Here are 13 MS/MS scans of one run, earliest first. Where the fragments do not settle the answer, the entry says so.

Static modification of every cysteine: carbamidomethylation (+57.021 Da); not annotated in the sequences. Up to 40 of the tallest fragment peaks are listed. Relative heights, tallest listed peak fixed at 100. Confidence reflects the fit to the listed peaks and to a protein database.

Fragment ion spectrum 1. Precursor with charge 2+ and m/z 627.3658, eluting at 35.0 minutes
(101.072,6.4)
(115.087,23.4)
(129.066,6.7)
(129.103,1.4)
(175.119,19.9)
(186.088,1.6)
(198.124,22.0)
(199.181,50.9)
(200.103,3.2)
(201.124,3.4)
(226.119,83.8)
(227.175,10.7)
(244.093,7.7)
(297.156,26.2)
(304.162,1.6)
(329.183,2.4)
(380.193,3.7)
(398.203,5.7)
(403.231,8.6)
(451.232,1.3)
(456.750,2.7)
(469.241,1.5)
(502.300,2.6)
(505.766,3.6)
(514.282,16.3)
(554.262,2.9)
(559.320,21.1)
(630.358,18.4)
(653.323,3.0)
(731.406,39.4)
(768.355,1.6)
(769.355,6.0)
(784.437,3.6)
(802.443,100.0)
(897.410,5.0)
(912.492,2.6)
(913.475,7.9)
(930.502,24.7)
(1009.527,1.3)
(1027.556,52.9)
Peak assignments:
* 175.119 = y1 +R
* 304.162 = y2 +E
* 403.231 = y3 +V
* 502.300 = y4 +V
* 559.320 = y5 +G
* 630.358 = y6 +A
* 731.406 = y7 +T
* 802.443 = y8 +A
* 930.502 = y9 +Q
* 1027.556 = y10 +P
* 514.282 = y10^2+
* 227.175 = b2 +II
* 784.437 = y8-18
* 912.492 = y9-18
* 913.475 = y9-17
* 456.750 = y9-18^2+
* 505.766 = y10-17^2+
* 199.181 = a2
* 198.124 = int PQ-28
* 200.103 = int QA
* 226.119 = int PQ
* 297.156 = int PQA
* 329.183 = int TAGV
* 398.203 = int PQAT
* 469.241 = int PQATA
* 101.072 = imm(Q)
Matches: {"IIPQATAGVVER": "99%"}
Precursor mass error: +2.5 ppm | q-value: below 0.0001 | Residues whose order the peaks leave open: none
Probably co-isolated: GADLQDVTYDR (2+), giving b2 129.066, b3 244.093, y4 554.262, y5 653.323, y6 768.355

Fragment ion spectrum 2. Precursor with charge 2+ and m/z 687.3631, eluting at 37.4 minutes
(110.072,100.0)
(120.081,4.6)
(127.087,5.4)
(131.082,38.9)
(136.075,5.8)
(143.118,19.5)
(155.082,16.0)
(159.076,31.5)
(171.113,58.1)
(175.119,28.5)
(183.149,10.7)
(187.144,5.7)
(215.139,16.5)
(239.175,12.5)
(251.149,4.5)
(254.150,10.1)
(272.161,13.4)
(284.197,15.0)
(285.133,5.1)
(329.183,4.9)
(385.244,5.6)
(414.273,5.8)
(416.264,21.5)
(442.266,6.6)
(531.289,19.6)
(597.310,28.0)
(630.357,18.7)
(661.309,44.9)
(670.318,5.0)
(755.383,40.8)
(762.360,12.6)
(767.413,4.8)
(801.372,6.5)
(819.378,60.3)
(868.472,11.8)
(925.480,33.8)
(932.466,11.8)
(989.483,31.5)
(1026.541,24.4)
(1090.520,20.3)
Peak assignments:
* 175.119 = y1 +R
* 661.309 = y5
* 762.360 = y6 +T
* 819.378 = y7 +G
* 932.466 = y8 +L
* 989.483 = y9 +G
* 171.113 = b2 +VA
* 284.197 = b3 +L
* 385.244 = b4 +T
* 442.266 = b5 +G
* 597.310 = y5-64
* 755.383 = y7-64
* 801.372 = y7-18
* 925.480 = y9-64
* 143.118 = a2
* 414.273 = a5
* 254.150 = int LTG-18
* 272.161 = int LTG
* 329.183 = int TGLG
Matches: {"VALTGLGTPNQM(ox)R": "99%"}
Precursor mass error: -1.2 ppm | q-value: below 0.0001 | Residues whose order the peaks leave open: V1-A2, P9-M12

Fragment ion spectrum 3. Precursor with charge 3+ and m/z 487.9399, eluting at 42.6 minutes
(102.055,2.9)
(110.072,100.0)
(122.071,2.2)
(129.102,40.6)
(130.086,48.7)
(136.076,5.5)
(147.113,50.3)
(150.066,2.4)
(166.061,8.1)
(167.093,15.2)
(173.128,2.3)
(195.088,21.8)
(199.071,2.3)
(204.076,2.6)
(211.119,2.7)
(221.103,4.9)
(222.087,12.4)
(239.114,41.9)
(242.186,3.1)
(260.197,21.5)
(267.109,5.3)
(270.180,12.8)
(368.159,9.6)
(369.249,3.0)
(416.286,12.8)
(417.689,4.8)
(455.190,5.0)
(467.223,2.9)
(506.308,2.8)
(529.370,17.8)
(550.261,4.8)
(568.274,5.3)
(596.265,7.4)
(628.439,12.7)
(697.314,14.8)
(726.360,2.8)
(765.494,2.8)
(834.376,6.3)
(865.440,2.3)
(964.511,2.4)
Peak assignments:
* 147.113 = y1 +K
* 260.197 = y2 +I
* 416.286 = y4 +GV
* 529.370 = y5 +L
* 628.439 = y6 +V
* 765.494 = y7 +H
* 239.114 = b2 +TH
* 368.159 = b3 +E
* 455.190 = b4 +S
* 568.274 = b5 +L
* 697.314 = b6 +E
* 834.376 = b7 +H
* 417.689 = b7^2+
* 467.223 = b8^2+ +V
* 129.102 = y1-18
* 130.086 = y1-17
* 242.186 = y2-18
* 221.103 = b2-18
* 550.261 = b5-18
* 211.119 = a2
* 267.109 = int HE
* 270.180 = int VLG
* 369.249 = int VLGV
* 102.055 = imm(E)
* 110.072 = imm(H)
Matches: {"THESLEHVLGVIK": "99%"}
Precursor mass error: -0.6 ppm | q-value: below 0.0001 | Residues whose order the peaks leave open: T1-H2, G10-V11

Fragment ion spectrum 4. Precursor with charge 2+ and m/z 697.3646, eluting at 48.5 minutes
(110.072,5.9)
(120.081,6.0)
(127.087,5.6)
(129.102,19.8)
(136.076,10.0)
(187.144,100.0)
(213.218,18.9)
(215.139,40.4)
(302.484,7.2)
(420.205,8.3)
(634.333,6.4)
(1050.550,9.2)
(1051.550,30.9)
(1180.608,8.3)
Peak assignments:
* 420.205 = y4
* 634.333 = y6 +TI
* 1050.550 = y10
* 215.139 = b2 +TI
* 129.102 = y1-18
* 187.144 = a2
* 136.076 = imm(Y)
Matches: {"TIEPGYVTIGTDK": "90%"}
Precursor mass error: +0.7 ppm | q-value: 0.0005 | Residues whose order the peaks leave open: T1-I2, P4-V7, T8-I9, G10-K13

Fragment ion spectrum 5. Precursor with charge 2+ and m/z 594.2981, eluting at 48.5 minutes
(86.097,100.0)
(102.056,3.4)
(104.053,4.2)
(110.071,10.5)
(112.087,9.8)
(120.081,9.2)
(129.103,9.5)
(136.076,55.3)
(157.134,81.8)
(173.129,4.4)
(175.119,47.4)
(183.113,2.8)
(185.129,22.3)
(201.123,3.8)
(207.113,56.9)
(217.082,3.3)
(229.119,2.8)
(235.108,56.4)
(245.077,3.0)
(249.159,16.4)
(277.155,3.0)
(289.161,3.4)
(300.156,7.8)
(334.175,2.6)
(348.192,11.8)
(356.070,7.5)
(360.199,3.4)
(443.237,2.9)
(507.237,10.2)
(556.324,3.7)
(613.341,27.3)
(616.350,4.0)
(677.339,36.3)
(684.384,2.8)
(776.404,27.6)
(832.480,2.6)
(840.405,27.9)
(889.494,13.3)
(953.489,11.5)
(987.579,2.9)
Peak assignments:
* 175.119 = y1 +R
* 289.161 = y3 +GG
* 360.199 = y4 +A
* 507.237 = y5 +M(ox)
* 677.339 = y7 +GL
* 840.405 = y8 +Y
* 953.489 = y9 +L
* 235.108 = b2 +AY
* 348.192 = b3 +L
* 443.237 = y5-64
* 556.324 = y6-64
* 613.341 = y7-64
* 776.404 = y8-64
* 889.494 = y9-64
* 207.113 = a2
* 249.159 = int YL-28
* 277.155 = int YL
* 334.175 = int LYG
* 86.097 = imm(L/I)
* 104.053 = imm(M)
* 112.087 = imm(R-17)
* 136.076 = imm(Y)
Matches: {"AYLYGLM(ox)AGGR": "99%"}
Precursor mass error: +1.0 ppm | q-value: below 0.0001 | Residues whose order the peaks leave open: A1-Y2, G5-L6

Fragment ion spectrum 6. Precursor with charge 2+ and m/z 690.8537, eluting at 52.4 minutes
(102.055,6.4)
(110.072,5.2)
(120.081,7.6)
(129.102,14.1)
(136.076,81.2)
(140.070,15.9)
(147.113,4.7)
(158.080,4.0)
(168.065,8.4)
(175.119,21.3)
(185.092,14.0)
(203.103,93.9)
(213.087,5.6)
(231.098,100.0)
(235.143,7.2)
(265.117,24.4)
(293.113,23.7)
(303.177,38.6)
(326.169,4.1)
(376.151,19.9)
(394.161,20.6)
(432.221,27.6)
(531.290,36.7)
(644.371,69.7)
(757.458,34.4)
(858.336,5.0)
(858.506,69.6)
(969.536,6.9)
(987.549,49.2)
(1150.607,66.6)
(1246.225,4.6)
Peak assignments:
* 175.119 = y1 +R
* 303.177 = y2 +Q
* 432.221 = y3 +E
* 531.290 = y4 +V
* 644.371 = y5 +L
* 757.458 = y6 +I
* 858.506 = y7 +T
* 987.549 = y8 +E
* 1150.607 = y9 +Y
* 231.098 = b2 +TE
* 394.161 = b3 +Y
* 969.536 = y8-18
* 213.087 = b2-18
* 376.151 = b3-18
* 203.103 = a2
* 265.117 = int EY-28
* 293.113 = int EY
* 102.055 = imm(E)
* 136.076 = imm(Y)
Matches: {"TEYETILVEQR": "99%"}
Precursor mass error: -0.3 ppm | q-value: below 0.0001 | Residues whose order the peaks leave open: T1-E2

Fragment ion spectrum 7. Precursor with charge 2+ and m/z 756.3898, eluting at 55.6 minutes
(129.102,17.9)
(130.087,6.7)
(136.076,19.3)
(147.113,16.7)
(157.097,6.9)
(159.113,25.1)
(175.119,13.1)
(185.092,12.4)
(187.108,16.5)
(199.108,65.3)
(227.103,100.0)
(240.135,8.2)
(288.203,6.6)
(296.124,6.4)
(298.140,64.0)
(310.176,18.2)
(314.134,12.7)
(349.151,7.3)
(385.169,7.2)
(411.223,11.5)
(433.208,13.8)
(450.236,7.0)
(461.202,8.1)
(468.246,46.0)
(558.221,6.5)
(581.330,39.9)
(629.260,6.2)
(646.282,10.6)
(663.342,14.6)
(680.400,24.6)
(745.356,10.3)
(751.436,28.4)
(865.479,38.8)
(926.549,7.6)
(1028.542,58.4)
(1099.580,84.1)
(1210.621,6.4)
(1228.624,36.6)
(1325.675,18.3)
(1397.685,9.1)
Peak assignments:
* 147.113 = y1 +K
* 310.176 = y2 +Y
* 411.223 = y3 +T
* 468.246 = y4 +G
* 581.330 = y5 +I
* 680.400 = y6 +V
* 751.436 = y7 +A
* 865.479 = y8 +N
* 1028.542 = y9 +Y
* 1099.580 = y10 +A
* 1228.624 = y11 +E
* 1325.675 = y12 +P
* 663.342 = y12^2+
* 187.108 = b2 +VS
* 129.102 = y1-18
* 130.087 = y1-17
* 450.236 = y4-18
* 1210.621 = y11-18
* 159.113 = a2
* 157.097 = int SP-28
* 185.092 = int SP
* 199.108 = int PE-28
* 227.103 = int PE
* 296.124 = int SPE-18
* 298.140 = int PEA
* 314.134 = int SPE
* 349.151 = int AYN
* 385.169 = int SPEA
* 461.202 = int PEAY
* 646.282 = int PEAYNA
* 136.076 = imm(Y)
Matches: {"VSPEAYNAVIGTYK": "99%"}
Precursor mass error: -1.1 ppm | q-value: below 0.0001 | Residues whose order the peaks leave open: V1-S2

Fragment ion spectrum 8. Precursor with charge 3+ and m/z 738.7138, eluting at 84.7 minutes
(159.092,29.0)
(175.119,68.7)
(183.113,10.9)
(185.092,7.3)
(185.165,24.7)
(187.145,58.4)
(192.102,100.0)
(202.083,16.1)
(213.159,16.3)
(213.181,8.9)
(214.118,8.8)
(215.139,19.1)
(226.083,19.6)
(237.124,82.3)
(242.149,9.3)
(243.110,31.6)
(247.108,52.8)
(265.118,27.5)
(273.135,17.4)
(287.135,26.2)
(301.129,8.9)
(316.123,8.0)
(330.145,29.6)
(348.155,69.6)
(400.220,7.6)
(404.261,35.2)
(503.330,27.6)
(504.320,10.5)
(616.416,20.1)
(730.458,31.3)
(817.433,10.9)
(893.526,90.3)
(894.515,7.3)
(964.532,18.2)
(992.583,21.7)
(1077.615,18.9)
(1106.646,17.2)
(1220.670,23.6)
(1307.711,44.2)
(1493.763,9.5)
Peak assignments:
* 175.119 = y1 +R
* 404.261 = y3 +TK
* 503.330 = y4 +V
* 616.416 = y5 +L
* 730.458 = y6 +N
* 893.526 = y7 +Y
* 992.583 = y8 +V
* 1106.646 = y9 +N
* 1220.670 = y10 +N
* 1307.711 = y11 +S
* 1493.763 = y12 +W
* 265.118 = b2 +YT
* 247.108 = b2-18
* 348.155 = b3-18
* 237.124 = a2
* 185.165 = int LV-28
* 187.145 = int TI-28
* 202.083 = int SN
* 213.159 = int LV
* 214.118 = int NV
* 215.139 = int TI
* 242.149 = int IQ
* 243.110 = int QN
* 273.135 = int NW-28
* 301.129 = int NW
* 316.123 = int SNN
* 159.092 = imm(W)
Matches: {"YTTIQNWSNNVYNLVTKR": "99%"}
Precursor mass error: -1.5 ppm | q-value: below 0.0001 | Residues whose order the peaks leave open: Y1-T2, T3-N6, T16-K17

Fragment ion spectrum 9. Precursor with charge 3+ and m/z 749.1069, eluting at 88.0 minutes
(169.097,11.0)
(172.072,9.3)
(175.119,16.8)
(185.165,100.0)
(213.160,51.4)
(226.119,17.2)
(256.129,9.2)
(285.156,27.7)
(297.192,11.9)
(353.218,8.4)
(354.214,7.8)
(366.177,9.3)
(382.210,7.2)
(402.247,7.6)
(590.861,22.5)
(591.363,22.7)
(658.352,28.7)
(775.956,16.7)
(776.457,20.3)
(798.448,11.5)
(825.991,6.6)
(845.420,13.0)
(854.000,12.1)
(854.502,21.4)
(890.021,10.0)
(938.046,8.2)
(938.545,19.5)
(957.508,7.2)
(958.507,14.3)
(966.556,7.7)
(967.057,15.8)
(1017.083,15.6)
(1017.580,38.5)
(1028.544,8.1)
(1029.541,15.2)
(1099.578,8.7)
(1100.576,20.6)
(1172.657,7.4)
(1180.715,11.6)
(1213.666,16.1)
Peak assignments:
* 175.119 = y1 +R
* 402.247 = y3 +NI
* 798.448 = y7
* 1180.715 = y10 +IRL
* 590.861 = y10^2+
* 775.956 = y14^2+
* 854.000 = y16^2+ +GV
* 938.046 = y18^2+ +PA
* 966.556 = y19^2+ +G
* 1017.083 = y20^2+ +T
* 213.160 = b2 +LV
* 353.218 = b4-18
* 185.165 = a2
* 169.097 = int PA
* 226.119 = int GPA
* 256.129 = int TGP
* 285.156 = int AGVG
* 382.210 = int PAGVG
* 591.363 = y10^2+ M+1
* 776.457 = y14^2+ M+1
* 854.502 = y16^2+ M+1
* 967.057 = y19^2+ M+1
Matches: {"LVTGPAGVGVVDIRLPIGENIR": "90%"}
Precursor mass error: +1.5 ppm | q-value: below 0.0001 | Residues whose order the peaks leave open: L1-V2, P5-A6, G7-V8, G9-D12, I13-L15, P16-E19, N20-I21

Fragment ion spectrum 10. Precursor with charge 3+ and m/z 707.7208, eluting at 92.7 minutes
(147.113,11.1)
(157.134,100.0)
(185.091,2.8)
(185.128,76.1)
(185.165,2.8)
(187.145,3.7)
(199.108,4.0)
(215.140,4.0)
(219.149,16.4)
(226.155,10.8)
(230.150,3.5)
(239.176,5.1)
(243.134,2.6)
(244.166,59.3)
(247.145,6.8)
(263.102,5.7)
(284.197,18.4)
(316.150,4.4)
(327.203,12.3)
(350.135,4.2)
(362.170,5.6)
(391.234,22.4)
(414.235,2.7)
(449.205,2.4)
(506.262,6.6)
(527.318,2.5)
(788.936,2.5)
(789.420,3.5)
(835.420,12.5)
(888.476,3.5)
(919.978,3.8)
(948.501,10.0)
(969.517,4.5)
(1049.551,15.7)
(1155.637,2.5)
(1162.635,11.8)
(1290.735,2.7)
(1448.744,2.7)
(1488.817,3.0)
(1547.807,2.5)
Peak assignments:
* 147.113 = y1 +K
* 244.166 = y2 +P
* 391.234 = y3 +F
* 506.262 = y4 +D
* 835.420 = y7 +ESL
* 948.501 = y8 +L
* 1049.551 = y9 +T
* 1162.635 = y10 +L
* 1290.735 = y11 +K
* 185.128 = b2 +AI
* 284.197 = b3 +V
* 226.155 = y2-18
* 1155.637 = b11-18
* 157.134 = a2
* 185.091 = int SP
* 187.145 = int LT-28
* 199.108 = int PT
* 215.140 = int LT
* 219.149 = int VF-28
* 230.150 = int TK
* 243.134 = int LE
* 247.145 = int VF
* 263.102 = int FD
* 316.150 = int SLD
* 327.203 = int PTK
* 350.135 = int FDS
* 362.170 = int VFD
* 414.235 = int SPTK
* 449.205 = int VFDS
Matches: {"AIVFDSPTKLTLESLDFPK": "99%"}
Precursor mass error: +0.0 ppm | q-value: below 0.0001 | Residues whose order the peaks leave open: A1-I2, F4-T8, E13-L15

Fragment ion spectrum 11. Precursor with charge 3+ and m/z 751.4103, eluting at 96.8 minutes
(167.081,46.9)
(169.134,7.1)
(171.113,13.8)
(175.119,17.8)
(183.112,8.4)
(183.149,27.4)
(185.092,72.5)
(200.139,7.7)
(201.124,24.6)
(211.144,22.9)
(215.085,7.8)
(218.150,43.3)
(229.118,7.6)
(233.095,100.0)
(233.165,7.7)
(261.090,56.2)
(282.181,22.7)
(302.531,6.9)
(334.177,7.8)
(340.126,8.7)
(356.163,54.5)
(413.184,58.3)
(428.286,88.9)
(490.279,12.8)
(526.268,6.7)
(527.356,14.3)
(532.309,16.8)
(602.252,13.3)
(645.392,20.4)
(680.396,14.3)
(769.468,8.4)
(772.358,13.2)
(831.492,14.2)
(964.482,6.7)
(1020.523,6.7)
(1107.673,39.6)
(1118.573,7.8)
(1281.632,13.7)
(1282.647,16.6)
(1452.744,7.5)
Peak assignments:
* 218.150 = y2 +AK
* 428.286 = y4 +PL
* 527.356 = y5 +V
* 1107.673 = y11
* 261.090 = b2 +EM
* 200.139 = y2-18
* 201.124 = y2-17
* 356.163 = b3-18
* 413.184 = b4-18
* 526.268 = b5-18
* 233.095 = a2
* 171.113 = int LG
* 183.149 = int PL-28
* 211.144 = int PL
* 229.118 = int EV
* 282.181 = int PLA
* 334.177 = int GLY
* 340.126 = int SDH
Matches: {"EMLGLYVSDHPLAGLEVPLAK": "90%"}
Precursor mass error: +7.5 ppm | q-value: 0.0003 | Residues whose order the peaks leave open: E1-M2, L3-H10, P11-E16, P18-L19, A20-K21

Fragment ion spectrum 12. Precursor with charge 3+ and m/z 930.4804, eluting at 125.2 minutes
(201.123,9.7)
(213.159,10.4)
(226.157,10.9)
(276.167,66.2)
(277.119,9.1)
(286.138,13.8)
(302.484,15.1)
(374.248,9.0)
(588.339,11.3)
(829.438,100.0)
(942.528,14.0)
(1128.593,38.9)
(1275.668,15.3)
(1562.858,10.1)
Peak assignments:
* 276.167 = y2 +TR
* 829.438 = y7
* 942.528 = y8 +L
* 1128.593 = y10 +GE
* 1275.668 = y11 +F
* 201.123 = int SL
* 213.159 = int VL
Matches: {"IAAASLEQTGLTAWTFGELPEVLDTR": "60%"}

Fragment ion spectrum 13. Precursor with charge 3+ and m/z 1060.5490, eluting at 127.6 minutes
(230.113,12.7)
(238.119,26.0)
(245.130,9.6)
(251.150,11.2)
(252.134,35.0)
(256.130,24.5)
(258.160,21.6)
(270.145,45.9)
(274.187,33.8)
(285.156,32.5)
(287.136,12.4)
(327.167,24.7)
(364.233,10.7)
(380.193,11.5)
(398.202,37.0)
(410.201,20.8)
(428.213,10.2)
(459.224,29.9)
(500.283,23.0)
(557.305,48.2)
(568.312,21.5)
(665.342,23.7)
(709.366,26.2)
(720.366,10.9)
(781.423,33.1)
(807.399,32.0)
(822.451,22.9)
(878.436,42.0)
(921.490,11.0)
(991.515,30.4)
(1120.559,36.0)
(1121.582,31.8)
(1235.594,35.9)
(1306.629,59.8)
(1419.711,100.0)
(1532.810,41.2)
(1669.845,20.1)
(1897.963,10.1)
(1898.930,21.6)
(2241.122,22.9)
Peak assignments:
* 274.187 = y2 +VR
* 500.283 = y4 +PE
* 557.305 = y5 +G
* 720.366 = y6 +Y
* 807.399 = y7 +S
* 878.436 = y8 +A
* 991.515 = y9 +L
* 1120.559 = y10 +E
* 1235.594 = y11 +D
* 1306.629 = y12 +A
* 1419.711 = y13 +L
* 1532.810 = y14 +I
* 1669.845 = y15 +H
* 1897.963 = y17 +DL
* 256.130 = b3 +ASP
* 327.167 = b4 +A
* 428.213 = b5 +T
* 238.119 = b3-18
* 410.201 = b5-18
* 921.490 = b10-18
* 230.113 = int TQ
* 245.130 = int PF
* 251.150 = int LH
* 252.134 = int PAT-18
* 270.145 = int PAT
* 285.156 = int GIN
* 287.136 = int TQG
* 364.233 = int LHI
* 398.202 = int PATQ
* 459.224 = int PFVD
* 568.312 = int PATQGI
* 709.366 = int PFVDLH
Matches: {"ASPATQGINVPFVDLHILADELASYGPEVR": "99%"}
Precursor mass error: -1.5 ppm | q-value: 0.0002 | Residues whose order the peaks leave open: A1-P3, Q6-V13, D14-L15, P27-E28, V29-R30

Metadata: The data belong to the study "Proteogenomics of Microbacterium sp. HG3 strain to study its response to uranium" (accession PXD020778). The analysed material came from Microbacterium sp. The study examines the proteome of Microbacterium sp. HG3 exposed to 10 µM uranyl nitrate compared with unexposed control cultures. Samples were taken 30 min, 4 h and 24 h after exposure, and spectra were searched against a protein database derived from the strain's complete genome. Proteins were separated by SDS-PAGE, gel bands were excised and digested with trypsin, and peptides were analysed by nanoLC-MS/MS with a 180-min gradient on a Q Exactive HF. Recorded for this sample: strain: HG3. Proteolysis: trypsin. Source instrument: Q Exactive HF.